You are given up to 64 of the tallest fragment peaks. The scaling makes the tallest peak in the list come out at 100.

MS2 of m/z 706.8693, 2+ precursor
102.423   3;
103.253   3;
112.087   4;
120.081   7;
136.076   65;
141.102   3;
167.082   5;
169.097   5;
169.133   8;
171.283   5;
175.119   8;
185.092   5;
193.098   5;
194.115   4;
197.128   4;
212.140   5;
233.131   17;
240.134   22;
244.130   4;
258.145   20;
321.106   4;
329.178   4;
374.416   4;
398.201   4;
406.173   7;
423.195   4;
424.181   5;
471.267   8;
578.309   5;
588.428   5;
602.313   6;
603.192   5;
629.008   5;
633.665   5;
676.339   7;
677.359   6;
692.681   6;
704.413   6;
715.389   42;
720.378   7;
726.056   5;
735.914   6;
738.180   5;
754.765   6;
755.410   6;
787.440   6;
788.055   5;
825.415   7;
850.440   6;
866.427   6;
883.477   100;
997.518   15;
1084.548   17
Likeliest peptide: GSLASNPAPFPAGAR
Confidence: confident, 99%
Mods: none | Theoretical neutral mass: 1411.7208 Da | Share of listed intensity explained: 48% | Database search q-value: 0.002 | Protein match: Decreased expression in renal and prostate cancer protein (DERPC, P0CG12) | Location: 77-91 | Organism: Homo sapiens | Order taken from the database: G1-L3, P7-A8, P9-F10, P11-A14
Peaks accounted for:
175.119 → y1
471.267 → y5
715.389 → y7
883.477 → y9
997.518 → y10
1084.548 → y11
258.145 → b3
329.178 → b4
240.134 → b3-H2O
398.201 → b5-H2O
141.102 → int PA-CO
169.097 → int PA
112.087 → Imm-R-NH3
120.081 → Imm-F

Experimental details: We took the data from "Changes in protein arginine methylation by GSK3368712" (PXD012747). Taxon: Homo sapiens. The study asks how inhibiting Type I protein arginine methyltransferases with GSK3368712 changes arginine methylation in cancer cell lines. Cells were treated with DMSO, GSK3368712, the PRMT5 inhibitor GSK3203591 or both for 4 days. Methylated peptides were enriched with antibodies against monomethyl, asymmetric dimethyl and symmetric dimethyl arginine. Digestion of the proteins employed trypsin. Fragmentation was done with HCD.